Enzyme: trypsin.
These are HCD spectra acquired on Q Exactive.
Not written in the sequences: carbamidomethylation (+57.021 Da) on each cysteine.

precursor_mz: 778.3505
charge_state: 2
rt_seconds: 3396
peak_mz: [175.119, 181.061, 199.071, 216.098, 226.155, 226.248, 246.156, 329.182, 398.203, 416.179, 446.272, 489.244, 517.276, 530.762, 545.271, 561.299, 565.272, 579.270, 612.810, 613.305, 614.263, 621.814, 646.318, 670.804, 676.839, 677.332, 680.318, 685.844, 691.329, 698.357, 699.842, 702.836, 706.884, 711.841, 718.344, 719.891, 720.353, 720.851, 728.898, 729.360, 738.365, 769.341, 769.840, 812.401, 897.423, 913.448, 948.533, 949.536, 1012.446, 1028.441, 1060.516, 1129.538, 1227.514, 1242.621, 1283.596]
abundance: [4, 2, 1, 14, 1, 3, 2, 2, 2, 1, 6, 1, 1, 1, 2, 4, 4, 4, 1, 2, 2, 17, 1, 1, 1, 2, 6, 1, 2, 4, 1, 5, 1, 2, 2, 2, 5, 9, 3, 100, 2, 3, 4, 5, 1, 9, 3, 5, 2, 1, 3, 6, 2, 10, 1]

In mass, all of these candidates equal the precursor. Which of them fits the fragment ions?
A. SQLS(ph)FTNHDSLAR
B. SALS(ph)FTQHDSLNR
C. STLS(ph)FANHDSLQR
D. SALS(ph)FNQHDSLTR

A. The b and y ions that match come to 14 for A, 1 for B, 1 for C and 1 for D.

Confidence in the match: confident, 99%
Peak assignments: 175.12: y1; 199.07: b2-NH3; 216.10: b2; 246.16: y2; 329.18: b3; 398.20: b4-H3PO4; 446.27: y4; 530.76: y9^2+; 545.27: b5-H3PO4; 561.30: y5; 565.27: y10-H3PO4^2+; 614.26: y10^2+; 621.81: y11-H3PO4^2+; 646.32: b6-H3PO4; 670.80: y11^2+; 685.84: y12-H3PO4^2+; 698.36: y6; 729.36: precursor-H3PO4^2+; 769.34: precursor-H2O^2+; 769.84: precursor-NH3^2+; 812.40: y7; 897.42: b8-H3PO4; 913.45: y8; 1012.45: b9-H3PO4; 1060.52: y9; 1129.54: y10-H3PO4; 1227.51: y10; 1242.62: y11-H3PO4; 1283.60: b12-H3PO4